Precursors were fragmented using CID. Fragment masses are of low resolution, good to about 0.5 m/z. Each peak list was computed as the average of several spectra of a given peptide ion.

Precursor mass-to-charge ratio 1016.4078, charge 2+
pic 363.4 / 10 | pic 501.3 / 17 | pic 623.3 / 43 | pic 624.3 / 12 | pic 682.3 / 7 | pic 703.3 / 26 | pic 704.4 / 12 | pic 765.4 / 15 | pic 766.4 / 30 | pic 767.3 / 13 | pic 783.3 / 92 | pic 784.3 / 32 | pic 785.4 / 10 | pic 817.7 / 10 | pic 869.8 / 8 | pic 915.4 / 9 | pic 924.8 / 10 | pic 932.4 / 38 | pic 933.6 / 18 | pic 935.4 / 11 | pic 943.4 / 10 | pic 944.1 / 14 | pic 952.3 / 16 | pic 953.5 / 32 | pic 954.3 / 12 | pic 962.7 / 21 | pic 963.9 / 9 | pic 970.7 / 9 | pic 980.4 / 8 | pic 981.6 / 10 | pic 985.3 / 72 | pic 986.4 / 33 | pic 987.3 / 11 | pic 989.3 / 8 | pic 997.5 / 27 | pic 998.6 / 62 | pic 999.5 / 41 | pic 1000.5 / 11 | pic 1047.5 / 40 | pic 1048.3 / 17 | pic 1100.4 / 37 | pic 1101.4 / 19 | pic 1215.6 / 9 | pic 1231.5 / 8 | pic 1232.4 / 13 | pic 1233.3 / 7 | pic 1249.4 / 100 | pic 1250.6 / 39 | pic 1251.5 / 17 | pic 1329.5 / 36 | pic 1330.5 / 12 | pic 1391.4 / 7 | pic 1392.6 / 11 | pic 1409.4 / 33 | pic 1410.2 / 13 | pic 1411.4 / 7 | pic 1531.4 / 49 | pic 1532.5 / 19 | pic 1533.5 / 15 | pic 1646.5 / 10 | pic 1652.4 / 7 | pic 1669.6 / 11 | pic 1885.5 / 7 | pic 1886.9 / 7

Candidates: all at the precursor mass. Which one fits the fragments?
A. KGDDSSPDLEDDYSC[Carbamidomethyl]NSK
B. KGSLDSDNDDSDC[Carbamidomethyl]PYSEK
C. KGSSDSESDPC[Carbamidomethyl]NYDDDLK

KGSLDSDNDDSDC[Carbamidomethyl]PYSEK, labeled B. Matched b and y ions stand at 5 for A, 21 for B and 3 for C.

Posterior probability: 0.99
Peak identities: 1249.4 = b12 | 783.3 = y6 | 985.3 = y8 | 1531.4 = y13 | 623.3 = y5 | 1047.5 = b10 | 1250.6 = b12 iso1 | 932.4 = b9 | 1100.4 = y9 | 1329.5 = y11 | 986.4 = y8 iso1 | 1409.4 = b13 | 784.3 = y6 iso1 | 766.4 = y13++ | 703.3 = b7 | 1532.5 = y13 iso1 | 1101.4 = y9 iso1 | 933.6 = b9 iso1 | 1048.3 = b10 iso1 | 501.3 = b5 | 952.3 = y17++ | 1232.4 = b12-NH3 | 1330.5 = y11 iso1 | 624.3 = y5 iso1 | 704.4 = b7 iso1 | 1669.6 = b15 | 943.4 = b17++ or y17-H2O++ | 1646.5 = y14 | 1215.6 = y10 | 1231.5 = b12-H2O | 869.8 = b16-H2O++ | 1233.3 = b12-NH3 iso1 | 1391.4 = b13-H2O